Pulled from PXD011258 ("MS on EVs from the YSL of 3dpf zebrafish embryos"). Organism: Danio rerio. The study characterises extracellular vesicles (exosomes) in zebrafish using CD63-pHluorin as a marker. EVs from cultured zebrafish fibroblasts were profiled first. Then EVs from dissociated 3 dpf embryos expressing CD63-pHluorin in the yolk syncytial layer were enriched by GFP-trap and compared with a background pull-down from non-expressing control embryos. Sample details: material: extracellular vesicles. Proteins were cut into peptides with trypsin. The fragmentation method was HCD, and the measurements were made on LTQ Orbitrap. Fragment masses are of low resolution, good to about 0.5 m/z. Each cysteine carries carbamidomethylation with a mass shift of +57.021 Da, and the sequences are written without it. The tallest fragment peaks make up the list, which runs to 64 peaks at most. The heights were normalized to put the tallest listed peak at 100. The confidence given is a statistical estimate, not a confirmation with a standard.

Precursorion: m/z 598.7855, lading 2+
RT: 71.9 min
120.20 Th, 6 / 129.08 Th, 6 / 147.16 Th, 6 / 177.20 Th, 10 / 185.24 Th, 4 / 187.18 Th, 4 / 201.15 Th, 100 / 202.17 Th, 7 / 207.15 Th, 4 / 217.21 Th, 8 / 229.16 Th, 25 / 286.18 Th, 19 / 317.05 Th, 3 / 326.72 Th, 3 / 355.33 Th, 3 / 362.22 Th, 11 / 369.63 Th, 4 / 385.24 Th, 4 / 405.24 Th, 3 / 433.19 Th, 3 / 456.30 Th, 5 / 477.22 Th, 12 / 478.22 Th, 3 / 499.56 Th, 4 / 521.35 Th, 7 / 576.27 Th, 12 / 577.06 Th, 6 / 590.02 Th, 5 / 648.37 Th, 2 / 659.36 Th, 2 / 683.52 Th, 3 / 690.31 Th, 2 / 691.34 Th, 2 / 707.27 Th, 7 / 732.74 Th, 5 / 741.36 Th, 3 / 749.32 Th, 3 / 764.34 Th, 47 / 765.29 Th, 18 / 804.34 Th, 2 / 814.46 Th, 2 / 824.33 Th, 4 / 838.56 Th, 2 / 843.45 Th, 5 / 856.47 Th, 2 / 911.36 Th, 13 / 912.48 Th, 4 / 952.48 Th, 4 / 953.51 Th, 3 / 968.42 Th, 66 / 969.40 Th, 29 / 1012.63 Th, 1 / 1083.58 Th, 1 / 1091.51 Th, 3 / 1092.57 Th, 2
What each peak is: {"y(1)": 147.16, "y(3)": 362.22, "y(4)": 477.22, "y(5)": 576.27, "y(6)": 707.27, "y(7)": 764.34, "y(8)": 911.36, "y(8)²⁺": 456.30, "y(9)": 968.42, "b(2)": 229.16, "b(3)": 286.18, "b(4)": 433.19, "y(1)-H2O": 129.08, "y(6)-NH3": 690.31, "a(2)": 201.15, "a(4)": 405.24, "Imm-F": 120.20, "y(4) isotope": 478.22, "y(7) isotope": 765.29, "y(8) isotope": 912.48, "y(9) isotope": 969.40}
Candidates, best first:
1. DIGFGMVDSQK (prob. 99%)
Chemical formula: C51H81N13O18S
Error: +1.8 ppm
Intensity explained: 76%
Bonds covered: 8 of 10
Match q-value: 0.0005